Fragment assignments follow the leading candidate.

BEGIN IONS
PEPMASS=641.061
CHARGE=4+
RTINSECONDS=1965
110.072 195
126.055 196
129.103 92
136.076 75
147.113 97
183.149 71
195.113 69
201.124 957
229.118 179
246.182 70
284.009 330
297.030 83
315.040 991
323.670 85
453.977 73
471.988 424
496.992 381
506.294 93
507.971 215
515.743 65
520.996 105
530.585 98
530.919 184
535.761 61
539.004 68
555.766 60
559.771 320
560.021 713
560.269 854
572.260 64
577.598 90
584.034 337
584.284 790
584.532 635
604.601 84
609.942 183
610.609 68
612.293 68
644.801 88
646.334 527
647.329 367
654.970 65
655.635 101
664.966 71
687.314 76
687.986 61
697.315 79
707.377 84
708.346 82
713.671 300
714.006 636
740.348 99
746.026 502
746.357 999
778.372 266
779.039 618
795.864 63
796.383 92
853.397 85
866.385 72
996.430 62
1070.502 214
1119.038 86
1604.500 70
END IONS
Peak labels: H immonium 110.07, y1-H2O+ 129.10, Y immonium 136.08, y1+ 147.11, a2+ 201.12, b2+ 229.12, y2+ 246.18, y4+ 506.29, y14+++ 530.59, y14+++ isotope 530.92, y20++++ 559.77, y20++++ isotope 560.02, y20++++ 2nd isotope 560.27, y10-H2O++ 572.26, y21++++ 584.03, y21++++ isotope 584.28, y21++++ 2nd isotope 584.53, y6+ 707.38, y19+++ 713.67, y19+++ isotope 714.01, y20+++ 746.03, y20+++ isotope 746.36, y21+++ 778.37
What it could be:
1. DLPPPISHDGSRQDMAHSNPYVK, probability 90%
Mods: none; Theoretical neutral mass: 2560.2129 Da; Explained intensity: 56%; Bonds covered: 8 of 22; Protein: Synaptotagmin-17 (SYT17, Q9BSW7); Location: 210-232; Species: Homo sapiens; Neutral mass: 2560.215 Da

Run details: The sample was taken from Homo sapiens. Digestion: trypsin. Ion dissociation was performed by HCD.